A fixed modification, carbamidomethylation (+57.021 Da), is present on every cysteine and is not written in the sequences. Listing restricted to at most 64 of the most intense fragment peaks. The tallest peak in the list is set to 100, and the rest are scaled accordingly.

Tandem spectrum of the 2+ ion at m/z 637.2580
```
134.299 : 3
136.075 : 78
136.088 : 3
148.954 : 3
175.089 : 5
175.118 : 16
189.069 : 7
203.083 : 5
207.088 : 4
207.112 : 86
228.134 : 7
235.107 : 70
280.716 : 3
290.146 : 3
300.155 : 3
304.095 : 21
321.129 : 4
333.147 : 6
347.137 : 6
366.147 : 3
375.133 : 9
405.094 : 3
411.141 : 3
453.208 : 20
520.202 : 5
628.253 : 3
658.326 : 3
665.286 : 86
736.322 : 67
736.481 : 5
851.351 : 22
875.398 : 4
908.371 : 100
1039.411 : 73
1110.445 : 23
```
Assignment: YAMGDAPDYDR 99%
PTMs: none; Theoretical neutral mass: 1272.5081 Da; Mass error: -5.2 ppm; Share of listed intensity explained: 93%; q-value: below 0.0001; Order not shown by the fragments: P7-D8
Assignments: y8 (908.371), y5 (665.286), a2 (207.112), imm Y (136.075), y9 (1039.411), b2 (235.107), y6 (736.322), y10 (1110.445), y7 (851.351), internal MGD (304.095), y3 (453.208), y1 (175.118), internal AMGD (375.133), internal MG (189.069), y5 2+ (333.147), internal AM-CO (175.089), internal AM (203.083), y2 (290.146), precursor-H2O 2+ (628.253), b3 (366.147)

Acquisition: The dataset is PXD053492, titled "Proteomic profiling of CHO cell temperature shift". In terms of species, the sample is from Cricetulus griseus. Experimental condition: strain: CHO-K1 (monoclonal antibody producing); material: cells; medium: SFM-II; treatment: temperature shift to 31 °C. Digestion: trypsin. Instrument: Orbitrap Eclipse; fragmentation: HCD.